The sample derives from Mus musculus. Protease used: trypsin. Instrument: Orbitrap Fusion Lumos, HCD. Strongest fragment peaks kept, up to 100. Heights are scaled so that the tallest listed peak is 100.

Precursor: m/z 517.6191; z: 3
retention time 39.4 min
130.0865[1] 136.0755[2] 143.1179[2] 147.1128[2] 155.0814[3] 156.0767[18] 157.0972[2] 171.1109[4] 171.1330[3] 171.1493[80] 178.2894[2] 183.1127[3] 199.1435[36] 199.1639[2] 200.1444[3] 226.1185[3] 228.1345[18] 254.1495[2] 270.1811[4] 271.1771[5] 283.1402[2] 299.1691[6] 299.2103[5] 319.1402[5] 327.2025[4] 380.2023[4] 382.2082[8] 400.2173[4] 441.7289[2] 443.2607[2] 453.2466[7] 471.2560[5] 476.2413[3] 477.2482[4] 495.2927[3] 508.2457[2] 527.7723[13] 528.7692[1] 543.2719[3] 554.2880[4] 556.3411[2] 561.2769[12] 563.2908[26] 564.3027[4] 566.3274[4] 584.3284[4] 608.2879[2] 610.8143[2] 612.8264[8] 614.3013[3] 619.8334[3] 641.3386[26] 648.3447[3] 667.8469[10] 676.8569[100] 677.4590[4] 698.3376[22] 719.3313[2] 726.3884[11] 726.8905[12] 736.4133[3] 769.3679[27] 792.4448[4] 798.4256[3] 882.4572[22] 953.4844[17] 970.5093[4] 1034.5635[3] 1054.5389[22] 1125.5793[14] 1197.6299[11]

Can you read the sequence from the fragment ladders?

Converting the precursor at m/z 517.6191 (3+) to neutral mass gives 1549.835 Da.

Starting from water plus a proton (19.018), the y series reads from the C-terminus:
y1 156.0767: +137.0589 = H
y2 319.1402: +163.0635 = Y
y ion 561.2769: +242.1367 = maybe E + L/I, or K + N; order not shown
y ion 698.3376: +137.0607 = H
y ion 769.3679: +71.0303 = A
y ion 882.4572: +113.0893 = L/I
y ion 953.4844: +71.0272 = A
y ion 1054.5389: +101.0545 = T
y ion 1125.5793: +71.0404 = A
End of the y ladder to MH+: 425.26 = a stretch that the mass alone does not identify

b ions in order from the N-terminus, measured from a proton (1.007):
b2 199.1435: +198.1362 = tentatively V + V
b3 270.1811: +71.0376 = A
b4 327.2025: +57.0214 = G

Given the precursor mass, the b ion at 327.2025 and the y ion at 1125.5793 break bonds that are 99.07 apart: V

Reading, N- to C-terminus: [gap 198.1362]AGVATALAH[gap 242.1367]YH (unresolved stretches are given as masses). L stands for leucine or isoleucine, which have the same mass.

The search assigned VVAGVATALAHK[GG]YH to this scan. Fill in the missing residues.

- VV: calculated 198.137, observed 198.1362
- K[GG]: calculated 242.138, observed 242.1367
Whole peptide: calculated 1549.837 Da, measured 1549.835.

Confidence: 0.99
Ion assignments: 156.08 -> y1, 319.14 -> y2, 561.28 -> y3, 698.34 -> y4, 769.37 -> y5, 882.46 -> y6, 441.73 -> y6(2+), 953.48 -> y7, 477.25 -> y7(2+), 1054.54 -> y8, 527.77 -> y8(2+), 1125.58 -> y9, 563.29 -> y9(2+), 612.83 -> y10(2+), 641.34 -> y11(2+), 676.86 -> y12(2+), 726.39 -> y13(2+), 199.14 -> b2, 270.18 -> b3, 327.20 -> b4, 554.29 -> y9-H2O(2+), 667.85 -> y12-H2O(2+), 171.15 -> a2, 143.12 -> internal VA-CO, 157.10 -> internal GV, 171.11 -> internal VA, 228.13 -> internal VAG, 299.17 -> internal AGVA, 380.20 -> internal HK[GG], 614.30 -> internal AHK[GG]Y, 136.08 -> imm Y, 200.14 -> b2 iso1, 726.89 -> y13(2+) iso1